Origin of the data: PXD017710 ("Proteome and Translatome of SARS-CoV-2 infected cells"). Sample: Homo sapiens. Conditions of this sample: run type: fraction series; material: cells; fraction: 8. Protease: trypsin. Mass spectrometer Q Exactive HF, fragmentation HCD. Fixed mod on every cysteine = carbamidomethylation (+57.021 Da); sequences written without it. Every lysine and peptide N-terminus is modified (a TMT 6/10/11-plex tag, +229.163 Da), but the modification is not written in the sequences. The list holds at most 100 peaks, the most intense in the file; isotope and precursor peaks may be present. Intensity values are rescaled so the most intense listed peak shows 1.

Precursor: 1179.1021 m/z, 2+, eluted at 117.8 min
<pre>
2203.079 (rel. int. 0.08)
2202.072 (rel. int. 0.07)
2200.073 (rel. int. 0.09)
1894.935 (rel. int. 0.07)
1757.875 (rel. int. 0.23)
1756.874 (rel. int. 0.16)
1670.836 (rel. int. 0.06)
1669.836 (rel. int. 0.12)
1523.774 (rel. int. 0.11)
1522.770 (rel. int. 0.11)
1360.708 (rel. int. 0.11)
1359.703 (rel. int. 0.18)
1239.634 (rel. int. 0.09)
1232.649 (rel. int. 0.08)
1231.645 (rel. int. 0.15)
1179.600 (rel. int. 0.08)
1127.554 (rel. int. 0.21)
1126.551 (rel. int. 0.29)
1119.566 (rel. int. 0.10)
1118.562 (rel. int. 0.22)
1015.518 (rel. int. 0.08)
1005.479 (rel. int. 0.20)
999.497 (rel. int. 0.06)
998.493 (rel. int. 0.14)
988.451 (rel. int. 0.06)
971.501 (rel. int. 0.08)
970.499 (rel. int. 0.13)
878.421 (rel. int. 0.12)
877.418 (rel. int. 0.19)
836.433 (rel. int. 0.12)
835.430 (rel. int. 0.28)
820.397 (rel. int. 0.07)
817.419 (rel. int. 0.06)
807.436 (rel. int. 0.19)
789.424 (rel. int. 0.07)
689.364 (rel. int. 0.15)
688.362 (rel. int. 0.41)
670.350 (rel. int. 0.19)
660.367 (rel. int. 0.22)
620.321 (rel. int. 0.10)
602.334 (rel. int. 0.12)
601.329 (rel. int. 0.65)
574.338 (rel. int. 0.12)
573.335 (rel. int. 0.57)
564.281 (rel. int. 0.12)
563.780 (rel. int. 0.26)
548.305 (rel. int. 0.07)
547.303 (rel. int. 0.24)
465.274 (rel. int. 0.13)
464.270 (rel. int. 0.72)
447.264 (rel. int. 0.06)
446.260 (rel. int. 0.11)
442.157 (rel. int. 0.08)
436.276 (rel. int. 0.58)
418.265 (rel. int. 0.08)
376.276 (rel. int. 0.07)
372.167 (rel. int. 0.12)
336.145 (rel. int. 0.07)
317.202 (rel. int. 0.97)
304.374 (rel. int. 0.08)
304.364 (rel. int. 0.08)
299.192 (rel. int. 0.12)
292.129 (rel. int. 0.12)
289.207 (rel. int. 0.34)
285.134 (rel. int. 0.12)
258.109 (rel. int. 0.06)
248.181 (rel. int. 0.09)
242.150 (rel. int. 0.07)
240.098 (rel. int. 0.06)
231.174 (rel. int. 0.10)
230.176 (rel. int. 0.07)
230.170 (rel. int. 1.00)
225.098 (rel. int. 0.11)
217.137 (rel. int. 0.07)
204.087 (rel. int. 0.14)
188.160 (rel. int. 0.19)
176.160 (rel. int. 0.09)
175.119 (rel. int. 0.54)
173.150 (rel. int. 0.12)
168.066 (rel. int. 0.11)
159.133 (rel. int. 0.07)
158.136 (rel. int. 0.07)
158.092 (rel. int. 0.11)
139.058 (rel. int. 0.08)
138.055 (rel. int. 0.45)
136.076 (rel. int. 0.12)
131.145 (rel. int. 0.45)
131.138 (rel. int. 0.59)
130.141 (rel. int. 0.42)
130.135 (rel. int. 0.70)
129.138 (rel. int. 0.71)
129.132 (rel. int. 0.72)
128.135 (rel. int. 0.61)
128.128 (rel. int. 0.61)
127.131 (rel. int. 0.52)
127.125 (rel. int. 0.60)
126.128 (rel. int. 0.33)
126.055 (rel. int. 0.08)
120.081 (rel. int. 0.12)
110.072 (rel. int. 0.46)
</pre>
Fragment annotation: y1 = 175.119, y4 = 547.303, y7 = 820.397, y8 = 877.418, y9 = 1005.479, y10 = 1118.562, y11 = 1231.645, y12 = 1359.703, y13 = 1522.770, y14 = 1669.836, y15 = 1756.874, b1 = 317.202, b2 = 464.270, b3 = 601.329, b4 = 688.362, b5 = 835.430, b6 = 998.493, b7 = 1126.551, b8 = 1239.634, y1-NH3 = 158.092, y9-NH3 = 988.451, b2-H2O = 446.260, b4-H2O = 670.350, b5-H2O = 817.419, a1 = 289.207, a2 = 436.276, a3 = 573.335, a4 = 660.367, a5 = 807.436, a6 = 970.499, internal HS = 225.098, internal EQ-H2O = 240.098, internal QL = 242.150, internal EQ = 258.109, internal FH = 285.134, internal YQ = 292.129, internal FHS = 372.167, immonium H = 110.072, immonium F = 120.081, immonium Y = 136.076, cleaved tag = 230.170, reporter ion = 126.128, reporter ion = 127.125, reporter ion = 127.131, reporter ion = 128.128, reporter ion = 128.135, reporter ion = 129.132, reporter ion = 129.138, reporter ion = 130.135, reporter ion = 130.141, reporter ion = 131.138, reporter ion = 131.145, cleaved tag M+1 = 231.174, b2-H2O M+1 = 447.264, b2 M+1 = 465.274, y4 M+1 = 548.305, a3 M+1 = 574.338, b3 M+1 = 602.334, b4 M+1 = 689.364, b5 M+1 = 836.433, y8 M+1 = 878.421, a6 M+1 = 971.501, b6 M+1 = 999.497, y10 M+1 = 1119.566, b7 M+1 = 1127.554, y11 M+1 = 1232.649, y12 M+1 = 1360.708, y13 M+1 = 1523.774, y14 M+1 = 1670.836, y15 M+1 = 1757.875
Ranked matches:
  SFHSFYQLLQGGSEQMLR (near certain, 99%)
Mods: only the fixed ones | Formula: C103[13C]4H162N27[15N]O30S | Error: +2.5 ppm | Backbone bonds with an ion: 13 of 17 | Protein: Unconventional myosin-Id (MYO1D, O94832) | Protein positions: 200-217 | Neutral mass: 2356.190 Da | Residues whose order the peaks leave open: G12-E14, Q15-L17